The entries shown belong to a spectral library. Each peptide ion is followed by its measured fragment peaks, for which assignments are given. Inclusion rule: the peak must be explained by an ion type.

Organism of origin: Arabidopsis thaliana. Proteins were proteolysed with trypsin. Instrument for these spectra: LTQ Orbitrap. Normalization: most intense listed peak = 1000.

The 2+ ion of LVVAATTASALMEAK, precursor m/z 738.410
171.111[294] [int(VA)]
185.164[890] [a(2)]
213.160[1000] [b(2)]
312.230[342] [b(3)]
454.307[280] [b(5)]
749.381[325] [y(7)]
820.416[338] [y(8)]
921.476[363] [y(9)]
1022.514[960] [y(10)]
1093.546[598] [y(11)]
1164.601[449] [y(12)]
1263.666[371] [y(13)]
Confidence in the match: 0.99

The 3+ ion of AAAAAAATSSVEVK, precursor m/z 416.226
115.086[956] [a(2)]
129.102[685] [y(1)-H2O]
130.086[369] [y(1)-NH3]
143.081[1000] [b(2)]
147.112[512] [y(1)]
214.118[490] [b(3)]
228.170[175] [y(2)-H2O]
246.181[694] [y(2)]
257.161[205] [a(4)]
285.156[598] [b(4)]
356.194[663] [b(5)]
357.210[255] [y(3)-H2O]
401.718[297] [y(8)-H2O++]
403.182[186] [int(SSVE)]
427.231[563] [b(6)]
437.238[250] [y(9)-H2O++]
474.291[213] [y(4)]
561.326[532] [y(5)]
648.356[728] [y(6)]
749.408[276] [y(7)]
802.434[261] [y(8)-H2O]
873.472[257] [y(9)-H2O]
Confidence in the match: 0.99

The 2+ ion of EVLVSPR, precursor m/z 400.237
158.092[44] [y(1)-NH3]
175.118[238] [y(1)]
185.164[131] [int(VL-CO)]
187.107[15] [int(VS)]
201.123[311] [a(2)]
213.161[26] [int(VL)]
229.118[259] [b(2)]
255.145[309] [y(2)-NH3]
272.172[121] [y(2)]
300.191[15] [int(LVS)]
341.192[29] [y(3)-H2O]
342.177[119] [y(3)-NH3]
359.204[500] [y(3)]
440.262[71] [y(4)-H2O]
458.272[1000] [y(4)]
554.329[23] [y(5)-NH3]
571.356[902] [y(5)]
Confidence in the match: 0.99